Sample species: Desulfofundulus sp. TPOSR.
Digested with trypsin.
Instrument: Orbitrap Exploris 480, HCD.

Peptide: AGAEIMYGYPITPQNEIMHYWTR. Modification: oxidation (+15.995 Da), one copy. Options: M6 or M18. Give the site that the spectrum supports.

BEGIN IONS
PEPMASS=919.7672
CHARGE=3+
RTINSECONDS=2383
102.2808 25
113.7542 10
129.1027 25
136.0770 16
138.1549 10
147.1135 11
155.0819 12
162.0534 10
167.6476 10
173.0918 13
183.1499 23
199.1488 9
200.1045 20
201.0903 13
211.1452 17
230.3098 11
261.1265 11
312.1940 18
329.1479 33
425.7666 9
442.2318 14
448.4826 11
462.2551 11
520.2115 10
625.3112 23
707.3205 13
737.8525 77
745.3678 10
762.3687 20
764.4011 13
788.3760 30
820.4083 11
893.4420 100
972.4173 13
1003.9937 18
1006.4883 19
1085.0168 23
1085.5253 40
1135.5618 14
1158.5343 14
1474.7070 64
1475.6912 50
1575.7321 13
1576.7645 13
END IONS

The assignment to M6 agrees with y11++ at 737.8525, y12++ at 788.3760 and y14++ at 893.4420, while the assignment to M18 does not. It sits on M6: AGAEIM(ox)YGYPITPQNEIMHYWTR.

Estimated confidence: very strong, 99%
Fragment matches:
* 462.2551 = y3
* 625.3112 = y4
* 762.3687 = y5
* 1006.4883 = y7
* 1474.7070 = y11
* 737.8525 = y11++
* 1575.7321 = y12
* 788.3760 = y12++
* 893.4420 = y14++
* 1085.0168 = y17++
* 1158.5343 = y18++
* 200.1045 = b3
* 329.1479 = b4
* 442.2318 = b5
* 972.4173 = b9
* 183.1499 = internal-PI-CO
* 211.1452 = internal-PI
* 261.1265 = internal-IM(ox)
* 312.1940 = internal-PIT
* 136.0770 = immonium Y
* 1085.5253 = y17++ M+1